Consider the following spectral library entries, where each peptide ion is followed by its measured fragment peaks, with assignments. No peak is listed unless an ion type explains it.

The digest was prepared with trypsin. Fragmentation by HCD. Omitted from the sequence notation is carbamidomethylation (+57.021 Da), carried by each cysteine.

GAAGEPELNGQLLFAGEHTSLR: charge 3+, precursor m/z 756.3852
1017.5085 100 y9
870.4413 73 y8
941.4942 62 y17 2+
799.4038 60 y7
1130.5923 57 y10
227.1021 48 internal EP
613.3373 35 y5
1243.6722 32 y11
828.4446 22 y15 2+
199.1074 22 internal EP-CO
187.0717 21 internal GE
358.1716 20 a5
1428.7662 18 y13
284.1239 18 internal GEP
200.1024 17 b3
368.1567 17 b5-H2O
386.1678 17 b5
1543.8116 17 y14 isotope
258.1080 16 internal AGE
257.1247 16 b4
476.2850 15 y4
771.9049 14 y14 2+
1542.8026 13 y14
175.1189 13 y1
375.2374 13 y3
340.1891 13 internal PEL
300.1309 11 internal NGQ
639.3124 11 internal PELNGQ
Match probability: 0.95

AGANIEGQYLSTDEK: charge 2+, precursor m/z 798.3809
1169.5282 100 y10
1040.4861 91 y9
579.2600 72 y5
314.1447 48 b4
855.4077 38 y7
692.3451 33 y6
399.2329 32 a5
186.0868 30 internal AN
427.2287 26 b5
1151.5176 26 y10-H2O
1282.6129 24 y11
200.1388 22 internal NI-CO
297.1182 21 b4-NH3
276.1549 20 y2
410.2022 20 b5-NH3
492.2280 20 y4
243.1090 19 internal GAN
200.1018 18 b3
258.1436 15 y2-H2O
391.1821 12 y3
983.4589 12 y8
539.2456 11 b6-NH3
966.4360 11 y8-NH3
349.1496 10 internal GQY
1396.6617 8 y12
147.1117 8 y1
1023.4614 8 y9-NH3
228.1333 8 internal NI
286.1487 7 a4
Match probability: 0.99

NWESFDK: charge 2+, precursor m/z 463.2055
625.2817 100 y5
262.1389 95 y2
273.1341 91 a2
147.1124 76 y1
496.2401 74 y4
159.0917 64 immonium W
607.2687 55 y5-H2O
409.2100 20 y3
Match probability: 0.99